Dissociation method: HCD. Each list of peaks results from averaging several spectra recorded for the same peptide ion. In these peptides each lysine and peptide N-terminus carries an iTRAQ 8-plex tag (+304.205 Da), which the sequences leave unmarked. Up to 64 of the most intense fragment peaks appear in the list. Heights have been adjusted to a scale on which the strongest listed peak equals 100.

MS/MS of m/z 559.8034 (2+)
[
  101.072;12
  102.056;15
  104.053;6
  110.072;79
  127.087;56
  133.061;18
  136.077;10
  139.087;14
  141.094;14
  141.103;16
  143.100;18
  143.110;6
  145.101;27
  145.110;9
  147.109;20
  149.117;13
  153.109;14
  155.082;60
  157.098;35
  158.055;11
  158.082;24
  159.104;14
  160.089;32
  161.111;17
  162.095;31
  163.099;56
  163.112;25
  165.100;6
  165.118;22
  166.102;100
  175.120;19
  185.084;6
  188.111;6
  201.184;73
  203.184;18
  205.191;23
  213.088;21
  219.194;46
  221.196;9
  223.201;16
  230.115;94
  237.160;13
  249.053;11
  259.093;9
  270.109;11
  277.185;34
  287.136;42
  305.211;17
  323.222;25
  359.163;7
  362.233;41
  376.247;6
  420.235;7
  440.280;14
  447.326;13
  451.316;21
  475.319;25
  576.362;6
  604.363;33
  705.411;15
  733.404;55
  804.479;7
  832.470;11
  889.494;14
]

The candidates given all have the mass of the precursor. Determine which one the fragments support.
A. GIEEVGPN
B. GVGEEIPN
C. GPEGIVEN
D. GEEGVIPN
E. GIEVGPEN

Answer A: GIEEVGPN. Matches (b and y ions) = 9 for A, 4 for B, 2 for C, 4 for D and 5 for E.

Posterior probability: 99%
What each peak is: immonium E (102.056), y1 (133.061), y2-NH3 (213.088), y2 (230.115), y3-NH3 (270.109), y3 (287.136), intact tag (305.211), b1 (362.233), a2 (447.326), b2 (475.319), a3 (576.362), b3 (604.363), a4 (705.411), b4 (733.404), a5 (804.479), b5 (832.470), b6 (889.494)